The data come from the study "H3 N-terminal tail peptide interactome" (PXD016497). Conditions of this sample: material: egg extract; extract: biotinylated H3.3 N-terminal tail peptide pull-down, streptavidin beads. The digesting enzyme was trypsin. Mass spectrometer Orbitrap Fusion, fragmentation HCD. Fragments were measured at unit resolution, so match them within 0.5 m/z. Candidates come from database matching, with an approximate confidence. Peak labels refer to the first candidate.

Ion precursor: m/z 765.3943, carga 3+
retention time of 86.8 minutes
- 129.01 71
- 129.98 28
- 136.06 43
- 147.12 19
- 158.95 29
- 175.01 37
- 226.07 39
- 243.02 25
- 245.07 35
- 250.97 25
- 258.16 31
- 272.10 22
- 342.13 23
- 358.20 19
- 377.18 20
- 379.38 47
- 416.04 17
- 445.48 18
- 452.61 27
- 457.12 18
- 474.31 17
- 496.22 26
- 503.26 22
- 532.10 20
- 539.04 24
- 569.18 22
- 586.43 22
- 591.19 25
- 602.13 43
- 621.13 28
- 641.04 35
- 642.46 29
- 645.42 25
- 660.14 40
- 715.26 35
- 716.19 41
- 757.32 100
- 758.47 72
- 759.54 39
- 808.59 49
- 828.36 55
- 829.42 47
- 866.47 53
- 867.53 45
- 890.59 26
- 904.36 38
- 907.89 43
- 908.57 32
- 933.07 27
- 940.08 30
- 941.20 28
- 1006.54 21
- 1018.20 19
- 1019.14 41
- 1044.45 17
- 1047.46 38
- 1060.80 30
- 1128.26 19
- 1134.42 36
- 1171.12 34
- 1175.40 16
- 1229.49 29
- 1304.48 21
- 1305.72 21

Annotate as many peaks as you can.
mz,ion
175.01,y1 +R
416.04,y3 +LQ
660.14,y5 +ED
757.32,y6 +P
904.36,y7 +F
452.61,y7 2+
1134.42,y9 +TE
1304.48,y11 +GL
1019.14,y17 2+
158.95,b2 +TG
258.16,b3 +V
496.22,b9 2+
1047.46,b10 +G
940.08,b17 2+
1060.80,b19 2+ +LQ
1229.49,y10-H2O
377.18,a4

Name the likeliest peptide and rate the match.
TGVFQLTDKGLTEFPEDLQR
Reliability: confident, 99%
Not ruled out: none close

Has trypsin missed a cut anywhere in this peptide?
The chain stayed uncut after K9, which makes 1.